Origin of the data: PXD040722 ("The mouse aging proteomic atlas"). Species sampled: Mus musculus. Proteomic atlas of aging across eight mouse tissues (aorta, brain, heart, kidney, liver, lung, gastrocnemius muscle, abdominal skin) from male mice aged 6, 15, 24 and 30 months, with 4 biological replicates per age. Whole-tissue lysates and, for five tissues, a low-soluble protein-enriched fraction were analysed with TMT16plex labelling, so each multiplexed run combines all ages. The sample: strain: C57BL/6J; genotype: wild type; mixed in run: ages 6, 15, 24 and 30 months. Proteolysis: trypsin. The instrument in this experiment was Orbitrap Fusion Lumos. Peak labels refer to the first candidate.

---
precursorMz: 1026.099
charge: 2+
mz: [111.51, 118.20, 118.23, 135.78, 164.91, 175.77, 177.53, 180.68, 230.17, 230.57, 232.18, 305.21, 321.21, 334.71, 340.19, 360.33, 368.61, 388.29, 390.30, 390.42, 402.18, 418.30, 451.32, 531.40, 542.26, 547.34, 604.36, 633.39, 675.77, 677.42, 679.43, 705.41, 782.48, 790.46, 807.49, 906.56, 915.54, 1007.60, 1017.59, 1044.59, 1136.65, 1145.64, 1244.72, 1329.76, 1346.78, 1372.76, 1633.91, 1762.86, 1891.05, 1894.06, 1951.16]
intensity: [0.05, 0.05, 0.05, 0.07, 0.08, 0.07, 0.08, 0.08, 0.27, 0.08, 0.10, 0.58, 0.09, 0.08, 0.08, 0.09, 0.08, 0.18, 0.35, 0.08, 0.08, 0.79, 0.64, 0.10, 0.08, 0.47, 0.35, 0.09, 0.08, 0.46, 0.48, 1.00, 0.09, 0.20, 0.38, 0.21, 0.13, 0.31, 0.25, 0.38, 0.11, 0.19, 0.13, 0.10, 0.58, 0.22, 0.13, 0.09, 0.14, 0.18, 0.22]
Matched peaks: tag ion 305.21 | internal PLE 340.19 | a(1) 390.30 | b(1) 418.30 | y(1) 451.32 | b(2) 547.34 | b(3) 604.36 | a(4) 677.42 | y(2) 679.43 | b(4) 705.41 | y(3)-NH3 790.46 | y(3) 807.49 | y(4) 906.56 | b(6) 915.54 | y(5) 1007.60 | parent-NH3++ 1017.59 | b(7) 1044.59 | y(6) 1136.65 | b(8) 1145.64 | y(8)-NH3 1329.76 | y(8) 1346.78 | b(10) 1372.76 | y(11) 1633.91
First choice: [+304.2071]-IEGTPLETVQK[+100.0160]K[+304.2071]
Est. probability: 90%
Other contenders: nothing close
Modified residues: a TMTpro tag on the N-terminus, succinylation on K11 and a TMTpro tag on K12
Chemical formula: C79[13C]14H157N17[15N]4O29
Monoisotopic mass: 2050.1807 Da
Bonds covered: 10 of 11
Source protein: NADH dehydrogenase [ubiquinone] 1 beta subcomplex subunit 3 (Ndufb3, Q9CQZ6)
Observed mass: 2050.183 Da
Residues whose order the peaks leave open: P5-L6